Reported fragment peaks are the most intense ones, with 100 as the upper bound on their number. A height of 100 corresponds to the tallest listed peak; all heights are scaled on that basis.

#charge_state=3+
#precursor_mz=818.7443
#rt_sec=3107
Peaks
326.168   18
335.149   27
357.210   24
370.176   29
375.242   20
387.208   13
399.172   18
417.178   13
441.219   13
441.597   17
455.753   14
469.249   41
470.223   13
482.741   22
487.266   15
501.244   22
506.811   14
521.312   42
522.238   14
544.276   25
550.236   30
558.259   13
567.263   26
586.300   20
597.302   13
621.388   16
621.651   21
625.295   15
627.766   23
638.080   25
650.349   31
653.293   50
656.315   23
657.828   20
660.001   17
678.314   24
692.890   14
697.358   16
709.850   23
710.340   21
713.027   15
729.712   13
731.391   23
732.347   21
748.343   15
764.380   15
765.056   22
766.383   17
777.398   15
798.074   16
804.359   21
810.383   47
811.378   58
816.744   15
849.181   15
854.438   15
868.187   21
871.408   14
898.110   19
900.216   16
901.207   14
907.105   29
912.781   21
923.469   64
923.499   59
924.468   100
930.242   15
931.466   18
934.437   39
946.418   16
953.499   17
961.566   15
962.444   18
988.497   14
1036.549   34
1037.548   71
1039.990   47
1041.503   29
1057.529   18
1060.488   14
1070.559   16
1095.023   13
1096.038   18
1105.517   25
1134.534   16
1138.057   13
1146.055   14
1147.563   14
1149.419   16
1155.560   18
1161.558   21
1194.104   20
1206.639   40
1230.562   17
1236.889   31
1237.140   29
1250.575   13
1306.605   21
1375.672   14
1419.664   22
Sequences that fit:
* (carb)-IGNNFMDGLKDGIILC(cam)EFINK (prob. 25%)
* IGNNFMDGLK(carb)DGIILC(cam)EFINK (prob. 10%)
The fragments leave the site open.
Neutral mass: 2453.211 Da
Assignments (first sequence):
y16-H2O++	924.468
y7+	923.469
b12++	653.293
y6+	810.383
y4+	521.312
y10+	1206.639
y8+	1036.549
y5+	650.349
int(LC(cam)EF)	550.236
b10++	567.263
y3-NH3+	357.210
b13++	709.850
b14++	766.383
b11-H2O+	1230.562
b20-NH3++	1146.055
int(ILC(cam))	387.208
int(MDGL)	417.178
b10-H2O++	558.259

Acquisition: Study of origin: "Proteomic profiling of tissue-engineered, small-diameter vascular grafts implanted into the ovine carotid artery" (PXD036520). Derived from Ovis aries. The proteins had been digested by trypsin. Acquisition instrument: timsTOF Pro.